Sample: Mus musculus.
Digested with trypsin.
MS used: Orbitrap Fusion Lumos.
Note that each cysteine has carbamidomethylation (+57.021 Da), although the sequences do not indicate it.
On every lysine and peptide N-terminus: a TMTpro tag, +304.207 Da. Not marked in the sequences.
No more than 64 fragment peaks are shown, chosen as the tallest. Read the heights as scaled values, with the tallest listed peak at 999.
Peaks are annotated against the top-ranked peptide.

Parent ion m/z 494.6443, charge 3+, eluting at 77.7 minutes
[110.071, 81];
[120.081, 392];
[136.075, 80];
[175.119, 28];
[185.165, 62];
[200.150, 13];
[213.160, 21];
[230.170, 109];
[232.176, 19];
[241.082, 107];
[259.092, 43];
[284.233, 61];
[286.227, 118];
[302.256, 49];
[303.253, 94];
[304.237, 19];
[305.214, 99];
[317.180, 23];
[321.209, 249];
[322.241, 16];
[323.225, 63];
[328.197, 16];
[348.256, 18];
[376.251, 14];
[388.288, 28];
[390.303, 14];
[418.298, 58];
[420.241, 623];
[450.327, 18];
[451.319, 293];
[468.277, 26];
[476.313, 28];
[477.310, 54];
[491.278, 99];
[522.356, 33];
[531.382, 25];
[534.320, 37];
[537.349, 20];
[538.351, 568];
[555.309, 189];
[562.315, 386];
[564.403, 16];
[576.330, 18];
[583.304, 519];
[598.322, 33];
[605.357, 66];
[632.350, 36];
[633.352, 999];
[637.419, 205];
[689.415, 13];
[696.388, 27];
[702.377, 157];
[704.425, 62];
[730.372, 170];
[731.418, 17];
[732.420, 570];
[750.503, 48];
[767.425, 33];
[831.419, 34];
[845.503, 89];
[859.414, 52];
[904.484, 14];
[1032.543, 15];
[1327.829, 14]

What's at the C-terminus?
K (lysine).

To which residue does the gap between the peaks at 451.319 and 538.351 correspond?
Gap 87.032: serine (S), residue mass 87.032.

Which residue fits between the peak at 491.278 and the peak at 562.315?
The interval measures 71.037 and matches alanine (A), residue mass 71.037.

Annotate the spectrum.
y1+ +K = 451.319 | y2+ +S = 538.351 | y3+ +V = 637.419 | y4+ +L = 750.503 | b1+ +D = 420.241 | b2+ +A = 491.278 | b3+ +A = 562.315 | b4+ +A = 633.352 | b5+ +V = 732.420 | b6+ +L = 845.503 | a3+ = 534.320 | a4+ = 605.357 | a5+ = 704.425 | internal VL-CO = 185.165 | internal VL = 213.160 | cleaved tag = 305.214

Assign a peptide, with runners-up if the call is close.
- DAAAVLVSK: confident

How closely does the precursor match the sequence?
The error is 0.0 ppm, given a calculated m/z of 494.6443.

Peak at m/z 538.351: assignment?
The ion observed at m/z 538.351 is y2+. It represents the last 2 residues (SK), charge 1+.

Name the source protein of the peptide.
Tubulin-specific chaperone D (Tbcd, Q8BYA0), residues 205 to 213.

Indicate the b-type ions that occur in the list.
b1, b2, b3, b4, b5 and b6.